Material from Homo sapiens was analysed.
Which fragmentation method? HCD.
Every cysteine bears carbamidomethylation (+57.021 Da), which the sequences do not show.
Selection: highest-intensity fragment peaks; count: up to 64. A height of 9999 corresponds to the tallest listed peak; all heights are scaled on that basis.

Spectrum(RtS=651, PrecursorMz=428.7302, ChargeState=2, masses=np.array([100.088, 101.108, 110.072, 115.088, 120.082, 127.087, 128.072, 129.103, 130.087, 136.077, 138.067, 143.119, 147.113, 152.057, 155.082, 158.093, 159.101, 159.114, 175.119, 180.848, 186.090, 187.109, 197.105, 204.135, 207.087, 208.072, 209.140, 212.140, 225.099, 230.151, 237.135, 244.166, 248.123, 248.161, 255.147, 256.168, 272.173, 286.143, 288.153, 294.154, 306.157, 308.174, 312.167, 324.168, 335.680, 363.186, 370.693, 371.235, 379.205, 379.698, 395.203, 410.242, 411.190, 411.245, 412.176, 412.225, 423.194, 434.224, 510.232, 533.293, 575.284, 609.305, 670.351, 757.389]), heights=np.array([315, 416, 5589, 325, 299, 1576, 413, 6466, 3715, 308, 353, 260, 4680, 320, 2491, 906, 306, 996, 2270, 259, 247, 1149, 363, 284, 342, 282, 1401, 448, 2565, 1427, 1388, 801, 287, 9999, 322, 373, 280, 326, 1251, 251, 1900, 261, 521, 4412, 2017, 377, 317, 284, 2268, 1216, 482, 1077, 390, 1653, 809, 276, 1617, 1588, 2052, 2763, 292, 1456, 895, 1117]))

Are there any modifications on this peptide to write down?
None to report.

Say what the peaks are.
147.113 = y1 +K; 248.161 = y2 +T; 363.186 = y3 +D; 434.224 = y4 +A; 533.293 = y5 +V; 670.351 = y6 +H; 335.680 = y6^2; 757.389 = y7 +S; 187.109 = b2 +VS; 324.168 = b3 +H; 609.305 = b6 +VAD; 129.103 = y1-18; 130.087 = y1-17; 230.151 = y2-18; 306.157 = b3-18; 159.114 = a2; 197.105 = internal SH-28; 207.087 = internal SH-18; 209.140 = internal HV-28; 225.099 = internal SH; 237.135 = internal HV; 286.143 = internal VAD; 308.174 = internal HVA; 395.203 = internal SHVA; 101.108 = imm K; 110.072 = imm H

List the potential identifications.
VSHVADTK (99%)

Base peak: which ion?
Ion: y2. m/z: 248.161. Corresponds to the last 2 residues (TK), charge 1+.

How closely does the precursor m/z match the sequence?
That is an error of +1.0 ppm, since the calculated m/z is 428.7298.

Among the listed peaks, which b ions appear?
b2, b3 and b6.

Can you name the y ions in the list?
y1, y2, y3, y4, y5, y6 and y7.